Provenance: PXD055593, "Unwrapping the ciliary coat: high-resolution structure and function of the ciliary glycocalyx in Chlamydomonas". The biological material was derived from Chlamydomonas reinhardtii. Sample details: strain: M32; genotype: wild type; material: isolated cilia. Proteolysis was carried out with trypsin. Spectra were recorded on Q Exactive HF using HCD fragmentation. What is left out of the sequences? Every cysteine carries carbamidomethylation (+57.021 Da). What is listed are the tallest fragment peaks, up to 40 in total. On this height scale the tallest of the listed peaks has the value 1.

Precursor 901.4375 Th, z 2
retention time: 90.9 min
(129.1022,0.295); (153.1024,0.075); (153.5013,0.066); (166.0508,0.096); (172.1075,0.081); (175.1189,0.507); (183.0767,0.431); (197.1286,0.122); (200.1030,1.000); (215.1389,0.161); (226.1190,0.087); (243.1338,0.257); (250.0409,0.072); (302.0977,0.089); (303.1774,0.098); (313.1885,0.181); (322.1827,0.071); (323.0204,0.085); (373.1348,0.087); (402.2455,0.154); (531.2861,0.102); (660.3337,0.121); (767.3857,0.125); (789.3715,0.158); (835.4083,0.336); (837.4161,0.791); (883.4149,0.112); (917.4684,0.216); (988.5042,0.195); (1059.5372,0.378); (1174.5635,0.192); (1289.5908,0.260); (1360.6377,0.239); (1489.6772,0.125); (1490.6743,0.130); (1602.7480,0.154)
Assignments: 175.1189 y(1), 303.1774 y(2), 402.2455 y(3), 531.2861 y(4), 660.3337 y(5), 789.3715 y(6), 917.4684 y(7), 988.5042 y(8), 1059.5372 y(9), 1174.5635 y(10), 1289.5908 y(11), 1360.6377 y(12), 1489.6772 y(13), 1602.7480 y(14), 200.1030 b(2), 313.1885 b(3), 183.0767 b(2)-NH3, 172.1075 a(2), 215.1389 LE-CO internal, 243.1338 LE internal, 302.0977 ADD internal, 373.1348 ADDA internal, 1490.6743 y(13) 13C
Best match: AQLEADDAAKEEEVQR, 0.99
Monoisotopic mass: 1800.8490 Da; Intensity explained: 70%; Bond coverage: 14 of 15; Precursor neutral mass: 1800.860 Da; Stretches of unproven order: A1-Q2